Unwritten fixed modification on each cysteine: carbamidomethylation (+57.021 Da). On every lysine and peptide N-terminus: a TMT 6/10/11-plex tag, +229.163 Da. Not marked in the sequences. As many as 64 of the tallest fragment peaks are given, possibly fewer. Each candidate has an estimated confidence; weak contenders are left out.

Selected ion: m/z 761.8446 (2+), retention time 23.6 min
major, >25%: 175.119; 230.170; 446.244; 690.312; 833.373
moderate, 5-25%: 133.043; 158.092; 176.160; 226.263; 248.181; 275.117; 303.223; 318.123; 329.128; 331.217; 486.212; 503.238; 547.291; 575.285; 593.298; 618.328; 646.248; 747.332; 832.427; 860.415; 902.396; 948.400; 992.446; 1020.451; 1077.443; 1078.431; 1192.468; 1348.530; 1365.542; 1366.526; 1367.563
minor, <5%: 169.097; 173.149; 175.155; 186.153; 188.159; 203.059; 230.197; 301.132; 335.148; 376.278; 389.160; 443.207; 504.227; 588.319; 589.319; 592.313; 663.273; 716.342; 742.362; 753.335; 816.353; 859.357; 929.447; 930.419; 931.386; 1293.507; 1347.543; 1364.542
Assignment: TDEN[Deamidated]GLCPACR 0.99
Modifications: deamidation on N4
Formula: C57[13C]4H100N17[15N]O23S2
Theoretical neutral mass: 1521.6755 Da
Explained intensity: 70%
Backbone bonds with an ion: 9 of 10
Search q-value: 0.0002
Precursor neutral mass: 1521.675 Da
Stretches of unproven order: P8-A9
Fragment assignments: 833.37 = y7, 690.31 = b4, 230.17 = whole tag, 446.24 = b2, 175.12 = y1, 486.21 = y4-NH3, 133.04 = imm(C(cam)), 1077.44 = y9, 948.40 = y8, 860.42 = b6, 503.24 = y4, 747.33 = b5, 575.29 = b3, 318.12 = y2-NH3, 1020.45 = b7, 329.13 = internal CPA, 832.43 = a6, 331.22 = b1, 547.29 = a3, 646.25 = y5-NH3, 158.09 = y1-NH3, 303.22 = a1, 1192.47 = y10, 663.27 = y5, 335.15 = y2, 169.10 = internal PA, 816.35 = y7-NH3, 753.34 = p-NH3++, 389.16 = y3-NH3

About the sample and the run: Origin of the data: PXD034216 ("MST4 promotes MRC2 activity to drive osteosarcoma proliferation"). Species sampled: Homo sapiens. Experimental condition: strain: SaOS-2; material: osteosarcoma cells; tmt mix: MST4 overexpression and empty vector control, three replicates each. The proteins had been digested by trypsin. Spectra from Orbitrap Fusion, fragmentation method HCD.